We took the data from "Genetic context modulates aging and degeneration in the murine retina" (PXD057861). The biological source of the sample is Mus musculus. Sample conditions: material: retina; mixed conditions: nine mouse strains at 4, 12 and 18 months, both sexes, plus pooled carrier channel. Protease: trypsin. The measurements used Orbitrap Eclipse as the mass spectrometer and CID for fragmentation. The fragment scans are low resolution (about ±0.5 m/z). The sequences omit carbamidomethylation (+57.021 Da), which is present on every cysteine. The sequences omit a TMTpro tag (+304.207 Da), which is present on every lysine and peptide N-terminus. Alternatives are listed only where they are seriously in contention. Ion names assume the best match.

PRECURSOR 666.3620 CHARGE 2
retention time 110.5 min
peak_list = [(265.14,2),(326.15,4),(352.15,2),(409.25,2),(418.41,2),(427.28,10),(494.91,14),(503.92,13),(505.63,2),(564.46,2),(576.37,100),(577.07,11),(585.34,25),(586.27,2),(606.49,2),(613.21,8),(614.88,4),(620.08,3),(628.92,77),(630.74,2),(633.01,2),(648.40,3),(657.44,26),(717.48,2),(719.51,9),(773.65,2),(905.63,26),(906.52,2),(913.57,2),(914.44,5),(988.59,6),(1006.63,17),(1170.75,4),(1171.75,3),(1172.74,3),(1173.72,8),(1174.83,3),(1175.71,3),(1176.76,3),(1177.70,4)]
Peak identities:
326.15: y3+ +YSG
427.28: y4+ +T
613.21: y5+ +W
606.49: b3+ +TVT
719.51: b4+ +L
905.63: b5+ +W
1006.63: b6+ +T
409.25: y4-H2O+
988.59: b6-H2O+
657.44: p-H2O++
906.52: b5+ isotope
Peptide call: TVTLWTYSG
Conf.: firm
Lower-ranked matches: none in contention
Mods: only the fixed ones
Calculated mass: 1330.7094 Da
Error: +0.1 ppm
Backbone bonds with an ion: 4 of 8
Protein: WD repeat-containing protein 47 (Wdr47, Q8CGF6)
Residues: 912-920
Organism: Mus musculus
Residues the ladder does not order: T1-T3, Y7-G9